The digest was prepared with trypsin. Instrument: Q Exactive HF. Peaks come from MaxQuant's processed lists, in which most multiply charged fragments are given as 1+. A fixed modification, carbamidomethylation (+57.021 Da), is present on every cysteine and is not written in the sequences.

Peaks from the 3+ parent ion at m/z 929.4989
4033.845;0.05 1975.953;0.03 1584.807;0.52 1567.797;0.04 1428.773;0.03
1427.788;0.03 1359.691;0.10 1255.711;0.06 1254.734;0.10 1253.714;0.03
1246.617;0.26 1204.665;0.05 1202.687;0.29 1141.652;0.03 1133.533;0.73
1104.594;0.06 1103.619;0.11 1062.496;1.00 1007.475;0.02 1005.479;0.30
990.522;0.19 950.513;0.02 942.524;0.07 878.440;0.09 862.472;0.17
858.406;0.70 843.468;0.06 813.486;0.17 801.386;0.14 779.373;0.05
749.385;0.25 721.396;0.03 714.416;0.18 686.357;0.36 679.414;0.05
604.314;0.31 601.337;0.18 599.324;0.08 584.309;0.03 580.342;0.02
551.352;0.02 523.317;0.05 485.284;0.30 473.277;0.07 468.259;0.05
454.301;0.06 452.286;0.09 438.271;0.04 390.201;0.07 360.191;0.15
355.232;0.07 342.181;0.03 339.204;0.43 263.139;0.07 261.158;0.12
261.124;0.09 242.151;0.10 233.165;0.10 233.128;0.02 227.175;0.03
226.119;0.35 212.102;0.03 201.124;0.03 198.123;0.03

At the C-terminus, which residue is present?
Arginine, written R.

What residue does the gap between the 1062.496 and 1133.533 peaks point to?
With a residue mass of 71.037, alanine (A) matches the gap of 71.037.

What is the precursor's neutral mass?
2785.475 Da, obtained as 3 × (m/z − 1.00728).

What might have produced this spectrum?
LFEPYVIQIVPQLLAGFGDSNPNVR (confident)

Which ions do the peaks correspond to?
ion	m/z
internal PQ-CO	198.123
internal NP	212.102
internal PQ	226.119
internal LL	227.175
internal PY-CO	233.128
a2	233.165
internal IQ	242.151
internal PY	261.124
b2	261.158
internal YV	263.139
internal PQL	339.204
internal IQI	355.232
internal PYV	360.191
b3	390.201
internal QIVP	438.271
internal PQLL	452.286
internal VIQI	454.301
y4-NH3	468.259
internal PYVI	473.277
y4	485.284
internal PQLLAG	580.342
y5	599.324
internal PYVIQ	601.337
y6	686.357
internal PYVIQI	714.416
a6	721.396
b6	749.385
y7	801.386
y8	858.406
b7	862.472
b8	990.522
y9	1005.479
y10	1062.496
b9	1103.619
y11	1133.533
b10	1202.687
y12	1246.617
y13	1359.691
b12	1427.788
y15-NH3	1567.797
y15	1584.807